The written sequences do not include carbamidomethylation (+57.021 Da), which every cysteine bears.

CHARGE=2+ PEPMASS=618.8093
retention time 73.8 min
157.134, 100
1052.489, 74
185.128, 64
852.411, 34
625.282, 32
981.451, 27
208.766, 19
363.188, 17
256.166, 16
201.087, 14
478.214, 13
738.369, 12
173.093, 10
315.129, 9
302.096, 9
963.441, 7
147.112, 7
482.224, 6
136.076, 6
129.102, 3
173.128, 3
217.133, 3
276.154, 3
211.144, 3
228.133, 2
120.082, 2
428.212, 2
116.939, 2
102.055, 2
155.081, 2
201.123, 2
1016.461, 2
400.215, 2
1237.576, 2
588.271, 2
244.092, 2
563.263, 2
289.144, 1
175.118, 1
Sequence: ALAENLFDSEK
Posterior probability: 0.99
Mods: none
Formula: C54H85N13O20
Calculated monoisotopic mass: 1235.6034 Da
Mass error: +0.5 ppm
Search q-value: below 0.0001
Identified fragments:
ion	m/z
y(1)+ +K	147.112
y(2)+ +E	276.154
y(3)+ +S	363.188
y(4)+ +D	478.214
y(5)+ +F	625.282
y(6)+ +L	738.369
y(7)+ +N	852.411
y(8)+ +E	981.451
y(9)+ +A	1052.489
b(2)+ +AL	185.128
b(3)+ +A	256.166
y(1)-H2O+	129.102
y(8)-H2O+	963.441
b(5)-NH3+	482.224
a(2)+	157.134
int(AE-CO)	173.093
int(AE)	201.087
int(NL)	228.133
int(EN)	244.092
int(AEN)	315.129
int(LAEN)	428.212
immonium E	102.055
immonium F	120.082

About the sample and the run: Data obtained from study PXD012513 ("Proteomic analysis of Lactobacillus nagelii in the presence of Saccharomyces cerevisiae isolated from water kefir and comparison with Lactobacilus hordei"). Sample conditions: organism: Liquorilactobacillus hordei; strain: TMW 1.1822; material: whole culture cells; treatment: none (single culture); time: 10 hour; medium: water kefir medium. Peptides were generated by digestion with trypsin. Fragmentation: HCD; instrument: Q Exactive HF.